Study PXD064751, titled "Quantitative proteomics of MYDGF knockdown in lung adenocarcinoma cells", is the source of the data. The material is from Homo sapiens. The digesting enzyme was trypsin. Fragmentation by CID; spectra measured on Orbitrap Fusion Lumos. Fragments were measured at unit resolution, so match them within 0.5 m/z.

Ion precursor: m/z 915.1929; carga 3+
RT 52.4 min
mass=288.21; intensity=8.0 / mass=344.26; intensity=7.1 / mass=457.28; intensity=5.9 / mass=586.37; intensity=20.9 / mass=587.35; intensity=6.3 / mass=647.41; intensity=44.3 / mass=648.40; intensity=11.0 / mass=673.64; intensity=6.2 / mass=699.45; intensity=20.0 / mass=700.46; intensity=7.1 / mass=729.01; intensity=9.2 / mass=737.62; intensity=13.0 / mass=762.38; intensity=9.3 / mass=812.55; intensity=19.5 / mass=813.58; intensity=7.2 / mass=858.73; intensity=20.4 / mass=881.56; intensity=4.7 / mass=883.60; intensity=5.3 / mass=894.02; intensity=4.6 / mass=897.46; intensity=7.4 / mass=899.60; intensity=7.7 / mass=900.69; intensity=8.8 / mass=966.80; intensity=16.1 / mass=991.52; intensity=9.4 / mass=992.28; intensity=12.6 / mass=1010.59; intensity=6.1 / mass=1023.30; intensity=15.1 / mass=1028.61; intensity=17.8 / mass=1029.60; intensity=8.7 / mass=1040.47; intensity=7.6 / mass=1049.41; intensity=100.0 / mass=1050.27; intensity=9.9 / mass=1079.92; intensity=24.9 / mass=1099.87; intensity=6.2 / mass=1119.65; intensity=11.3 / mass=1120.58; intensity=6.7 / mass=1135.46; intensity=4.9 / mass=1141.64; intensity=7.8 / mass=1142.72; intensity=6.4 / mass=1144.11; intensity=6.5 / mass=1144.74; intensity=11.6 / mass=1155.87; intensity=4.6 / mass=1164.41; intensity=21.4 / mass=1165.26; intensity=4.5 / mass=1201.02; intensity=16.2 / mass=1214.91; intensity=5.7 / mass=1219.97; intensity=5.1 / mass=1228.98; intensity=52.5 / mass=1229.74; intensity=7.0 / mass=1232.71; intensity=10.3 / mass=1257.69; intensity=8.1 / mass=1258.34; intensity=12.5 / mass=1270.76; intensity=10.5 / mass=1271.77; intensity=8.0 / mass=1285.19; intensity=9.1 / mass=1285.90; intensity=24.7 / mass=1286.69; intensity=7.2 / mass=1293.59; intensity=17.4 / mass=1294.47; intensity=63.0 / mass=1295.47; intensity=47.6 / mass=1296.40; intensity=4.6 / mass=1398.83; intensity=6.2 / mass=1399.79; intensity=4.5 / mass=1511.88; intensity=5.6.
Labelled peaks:
  1049.41 b14^2
  1228.98 b17^2
  647.41 y5
  1079.92 y16^2
  1164.41 b16^2
  586.37 b3
  858.73 y12^2
  699.45 b4
  812.55 b5
  1028.61 b7
  1201.02 y18^2
  966.80 y14^2
  1023.30 y15^2
  737.62 y10^2
  1119.65 y7
  648.40 y5 isotope
  1270.76 b9
  1232.71 y8
  991.52 b13^2
  762.38 y6
  1285.19 b18^2
  1029.60 b7 isotope
  288.21 y2
  1271.77 b9 isotope
  1141.64 b8
  899.60 b6
  813.58 b5 isotope
  700.46 b4 isotope
  344.26 b1
  1120.58 y7 isotope
  1144.11 y17^2
  1142.72 b8 isotope
  587.35 b3 isotope
  673.64 y9^2
  1099.87 b15^2
  1398.83 b10
  1010.59 b7-18
  457.28 b2
  1511.88 b11
  881.56 b6-18
  1399.79 b10 isotope
Best candidate: (+229.16)-NLELLSEIEQLIK(+229.16)DTEELR (99%)
Calculated mass: 2742.5421 Da | Explained intensity: 67% | Backbone bonds with an ion: 18 of 18 | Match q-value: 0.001 | Protein match: Serine/threonine-protein kinase MRCK alpha (CDC42BPA, Q5VT25) | Location: 921-939 | Organism: Homo sapiens | Order not fixed by the main ion series: none